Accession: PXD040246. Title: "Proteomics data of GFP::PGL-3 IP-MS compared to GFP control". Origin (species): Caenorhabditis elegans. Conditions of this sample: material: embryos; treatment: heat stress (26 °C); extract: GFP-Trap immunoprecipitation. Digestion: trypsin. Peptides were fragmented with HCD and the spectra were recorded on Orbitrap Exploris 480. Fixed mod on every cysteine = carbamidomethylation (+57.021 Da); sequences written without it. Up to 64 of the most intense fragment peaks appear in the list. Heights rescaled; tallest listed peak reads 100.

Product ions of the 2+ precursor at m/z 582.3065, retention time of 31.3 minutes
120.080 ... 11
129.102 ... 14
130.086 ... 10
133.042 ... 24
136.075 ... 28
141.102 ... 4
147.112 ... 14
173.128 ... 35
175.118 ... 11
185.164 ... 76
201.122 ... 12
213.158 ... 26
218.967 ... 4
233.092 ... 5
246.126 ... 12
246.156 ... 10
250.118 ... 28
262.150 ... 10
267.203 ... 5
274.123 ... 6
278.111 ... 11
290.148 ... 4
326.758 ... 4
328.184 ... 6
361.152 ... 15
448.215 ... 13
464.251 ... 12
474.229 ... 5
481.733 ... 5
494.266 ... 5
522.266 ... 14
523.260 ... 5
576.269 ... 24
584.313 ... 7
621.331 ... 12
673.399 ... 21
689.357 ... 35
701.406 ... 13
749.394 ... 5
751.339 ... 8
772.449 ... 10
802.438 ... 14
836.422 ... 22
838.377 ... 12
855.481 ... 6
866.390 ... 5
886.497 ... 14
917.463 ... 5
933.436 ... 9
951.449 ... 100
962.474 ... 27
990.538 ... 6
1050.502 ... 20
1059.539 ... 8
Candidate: IVDSQVFEAR [99%]
Monoisotopic mass: 1162.5982 Da
Precursor error: +0.2 ppm
Cleavages seen: 8 of 9
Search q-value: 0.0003
Source protein: PHD-type domain-containing protein (CELE_F53H1.4, O45075)
Position in protein: 951-960
Order not shown by the fragments: F7-E8
What each peak is:
120.080 ... 11 <F immonium>
129.102 ... 14 <?>
130.086 ... 10 <?>
133.042 ... 24 <?>
136.075 ... 28 <?>
141.102 ... 4 <?>
147.112 ... 14 <?>
173.128 ... 35 <?>
175.118 ... 11 <y1>
185.164 ... 76 <a2>
201.122 ... 12 <?>
213.158 ... 26 <b2>
218.967 ... 4 <?>
233.092 ... 5 <?>
246.126 ... 12 <?>
246.156 ... 10 <y2>
250.118 ... 28 <?>
262.150 ... 10 <?>
267.203 ... 5 <?>
274.123 ... 6 <?>
278.111 ... 11 <?>
290.148 ... 4 <?>
326.758 ... 4 <?>
328.184 ... 6 <b3>
361.152 ... 15 <?>
448.215 ... 13 <?>
464.251 ... 12 <?>
474.229 ... 5 <?>
481.733 ... 5 <?>
494.266 ... 5 <?>
522.266 ... 14 <y4>
523.260 ... 5 <?>
576.269 ... 24 <?>
584.313 ... 7 <?>
621.331 ... 12 <y5>
673.399 ... 21 <?>
689.357 ... 35 <?>
701.406 ... 13 <?>
749.394 ... 5 <y6>
751.339 ... 8 <?>
772.449 ... 10 <?>
802.438 ... 14 <?>
836.422 ... 22 <y7>
838.377 ... 12 <?>
855.481 ... 6 <?>
866.390 ... 5 <?>
886.497 ... 14 <?>
917.463 ... 5 <?>
933.436 ... 9 <y8-18>
951.449 ... 100 <y8>
962.474 ... 27 <?>
990.538 ... 6 <?>
1050.502 ... 20 <y9>
1059.539 ... 8 <?>